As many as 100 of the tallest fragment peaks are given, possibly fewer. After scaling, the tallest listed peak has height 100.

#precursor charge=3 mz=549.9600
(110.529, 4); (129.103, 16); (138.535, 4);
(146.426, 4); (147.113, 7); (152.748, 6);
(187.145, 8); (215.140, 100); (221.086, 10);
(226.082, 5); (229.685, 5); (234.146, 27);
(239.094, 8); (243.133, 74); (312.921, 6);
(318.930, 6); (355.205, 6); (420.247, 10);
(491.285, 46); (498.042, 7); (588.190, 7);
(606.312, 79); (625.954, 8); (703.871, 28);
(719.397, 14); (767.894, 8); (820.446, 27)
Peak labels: 147.11 y1 +K, 234.15 y2 +S, 420.25 y4 +SV, 491.29 y5 +A, 606.31 y6 +D, 719.40 y7 +I, 820.45 y8 +T, 767.89 y14^2, 243.13 b2 +IE, 129.10 y1-H2O, 215.14 a2
Best match: IENQTNKTIDASVSK
ID confidence: very strong
Elemental formula: C68H118N20O27
Theoretical neutral mass: 1646.8475 Da
Precursor mass error: +6.5 ppm
From protein: Activating transcription factor 7-interacting protein 1 (ATF7IP, Q6VMQ6)
Position in protein: 932-946
Organism: Homo sapiens
Residues whose order the peaks leave open: N3-K7, S12-V13

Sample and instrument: The sample derives from Homo sapiens. Peptides were generated by digestion with trypsin. The peptide ions were fragmented by HCD.